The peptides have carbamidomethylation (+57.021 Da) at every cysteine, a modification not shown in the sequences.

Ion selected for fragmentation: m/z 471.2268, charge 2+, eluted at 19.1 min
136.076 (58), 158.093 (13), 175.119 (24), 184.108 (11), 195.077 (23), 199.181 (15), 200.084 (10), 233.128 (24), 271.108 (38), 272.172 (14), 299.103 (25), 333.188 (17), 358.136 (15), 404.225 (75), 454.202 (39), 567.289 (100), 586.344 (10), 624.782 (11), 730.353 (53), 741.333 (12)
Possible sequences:
* NPYYASAR, almost certain, 99%
Elemental formula: C42H60N12O13
Precursor error: -1.3 ppm
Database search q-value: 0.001
Observed mass: 940.439 Da
Specificity: one end was not made by the enzyme
Order not shown by the fragments: N1-P2, S6-A7
Interpreted peaks:
136.076 58 immonium Y
158.093 13 y1-NH3
175.119 24 y1
184.108 11 a2
195.077 23 b2-NH3
199.181 15 unknown
200.084 10 unknown
233.128 24 unknown
271.108 38 unknown
272.172 14 unknown
299.103 25 unknown
333.188 17 y3
358.136 15 b3-NH3
404.225 75 y4
454.202 39 unknown
567.289 100 y5
586.344 10 unknown
624.782 11 unknown
730.353 53 y6
741.333 12 unknown

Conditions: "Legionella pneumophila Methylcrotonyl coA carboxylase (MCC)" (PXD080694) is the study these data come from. The study's record names Legionella pneumophila subsp. pneumophila and Legionella pneumophila subsp. pneumophila str. Philadelphia 1. Sample conditions: strain: Philadelphia 1 (ATCC 33152); extract: StrepXT affinity purification, SDS-PAGE gel band. Proteins were proteolysed with trypsin. The experiment used Orbitrap Exploris 240 as its mass spectrometer.